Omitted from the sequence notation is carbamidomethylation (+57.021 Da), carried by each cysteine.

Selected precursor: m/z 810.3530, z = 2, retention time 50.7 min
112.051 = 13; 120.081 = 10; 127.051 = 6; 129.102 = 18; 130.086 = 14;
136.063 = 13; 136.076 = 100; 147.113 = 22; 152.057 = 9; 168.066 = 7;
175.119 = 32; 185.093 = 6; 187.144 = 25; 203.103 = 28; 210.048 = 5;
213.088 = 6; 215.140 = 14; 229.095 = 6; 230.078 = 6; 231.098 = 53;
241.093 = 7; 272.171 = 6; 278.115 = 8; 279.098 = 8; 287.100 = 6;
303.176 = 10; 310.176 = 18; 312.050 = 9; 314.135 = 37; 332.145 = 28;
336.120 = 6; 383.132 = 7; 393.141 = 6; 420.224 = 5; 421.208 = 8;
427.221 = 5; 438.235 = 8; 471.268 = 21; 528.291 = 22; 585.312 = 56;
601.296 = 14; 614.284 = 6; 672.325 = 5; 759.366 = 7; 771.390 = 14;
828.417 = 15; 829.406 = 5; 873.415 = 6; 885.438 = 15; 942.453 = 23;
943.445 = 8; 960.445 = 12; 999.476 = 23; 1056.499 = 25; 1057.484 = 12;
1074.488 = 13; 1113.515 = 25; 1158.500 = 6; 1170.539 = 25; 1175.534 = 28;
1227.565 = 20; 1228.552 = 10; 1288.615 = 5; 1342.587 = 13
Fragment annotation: imm Y at 136.076; y6 at 585.312; y1 at 175.119; y14 at 1170.539; y13 at 1113.515; y12 at 1056.499; y11 at 999.476; y10 at 942.453; y5 at 528.291; y4 at 471.268; y15 at 1227.565; y9 at 885.438; y8 at 828.417; y7 at 771.390; y16 at 1342.587; y2 at 303.176; internal YN(+0.98) at 279.098; b3 at 278.115; b4 at 393.141; internal GYN(+0.98) at 336.120; internal GGGG at 229.095; y15^2 at 614.284; internal N(+0.98)GGG at 287.100; internal N(+0.98)GG at 230.078
Likeliest peptide: GGYN(+0.98)GGGGGGGGWGGPAQR 0.98
PTMs: deamidation on N4; Molecular formula: C67H94N24O24; Error: +2.6 ppm; Matched intensity: 48%; Cleavages seen: 15 of 18; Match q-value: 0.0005; Protein match: Heterogeneous nuclear ribonucleoprotein A1 (hrpa-1, Q22037); Protein's organism: Caenorhabditis elegans; Measured neutral mass: 1618.691 Da; Order taken from the database: G1-Y3, P16-A17

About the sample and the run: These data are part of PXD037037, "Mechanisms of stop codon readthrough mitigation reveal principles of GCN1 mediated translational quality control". Species in the dataset: Caenorhabditis elegans and Homo sapiens. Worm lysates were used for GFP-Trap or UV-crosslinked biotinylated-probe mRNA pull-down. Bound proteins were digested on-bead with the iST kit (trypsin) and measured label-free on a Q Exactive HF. Protease used: trypsin. Instrument: Q Exactive HF, HCD.